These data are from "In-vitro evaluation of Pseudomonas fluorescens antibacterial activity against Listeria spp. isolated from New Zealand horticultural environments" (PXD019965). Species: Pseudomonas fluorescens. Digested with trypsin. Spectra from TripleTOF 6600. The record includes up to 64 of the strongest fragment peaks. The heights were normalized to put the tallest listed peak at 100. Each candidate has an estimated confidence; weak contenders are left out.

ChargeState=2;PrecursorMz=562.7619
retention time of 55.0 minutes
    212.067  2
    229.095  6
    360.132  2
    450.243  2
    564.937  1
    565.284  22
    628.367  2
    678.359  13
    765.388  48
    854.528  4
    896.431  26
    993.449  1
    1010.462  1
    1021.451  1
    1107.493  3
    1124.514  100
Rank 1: NNMSIDQFR (confidence 75%) / NNMSVEQFR (confidence 25%)
More than one peptide fits the precursor and some of the fragments.
Neutral mass: 1123.509 Da
Ions assigned under the best match: 212.067 (b2-NH3+) | 229.095 (b2+) | 360.132 (b3+) | 450.243 (y3+) | 565.284 (y4+) | 678.359 (y5+) | 765.388 (y6+) | 896.431 (y7+) | 993.449 (y8-NH3+) | 1010.462 (y8+) | 1124.514 (precursor+)